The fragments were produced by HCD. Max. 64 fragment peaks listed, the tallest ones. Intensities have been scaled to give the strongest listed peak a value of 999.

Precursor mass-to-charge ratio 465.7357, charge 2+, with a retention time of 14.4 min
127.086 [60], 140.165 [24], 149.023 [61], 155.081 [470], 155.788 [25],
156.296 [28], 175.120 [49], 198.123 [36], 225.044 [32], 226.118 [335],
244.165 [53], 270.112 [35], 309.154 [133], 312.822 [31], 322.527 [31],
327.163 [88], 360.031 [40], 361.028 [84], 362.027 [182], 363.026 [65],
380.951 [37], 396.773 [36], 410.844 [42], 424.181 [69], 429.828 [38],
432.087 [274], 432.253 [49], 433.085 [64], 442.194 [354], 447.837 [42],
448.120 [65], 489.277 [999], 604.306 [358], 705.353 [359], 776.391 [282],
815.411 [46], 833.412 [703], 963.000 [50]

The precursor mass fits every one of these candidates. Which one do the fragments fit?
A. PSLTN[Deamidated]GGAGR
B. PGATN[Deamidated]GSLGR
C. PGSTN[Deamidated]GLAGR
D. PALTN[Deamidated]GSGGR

The answer is PGATN[Deamidated]GSLGR, option B. Matched b and y ion counts: 2 for A, 11 for B, 4 for C and 2 for D.

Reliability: firm
Fragment assignments:
| m/z | ion |
|---|---|
| 489.277 | y5 |
| 833.412 | y9 |
| 155.081 | b2 |
| 705.353 | y7 |
| 604.306 | y6 |
| 442.194 | b5 |
| 226.118 | b3 |
| 776.391 | y8 |
| 309.154 | b4-H2O |
| 327.163 | b4 |
| 424.181 | b5-H2O |
| 127.086 | a2 |
| 175.120 | y1 |
| 432.253 | y4 |
| 198.123 | a3 |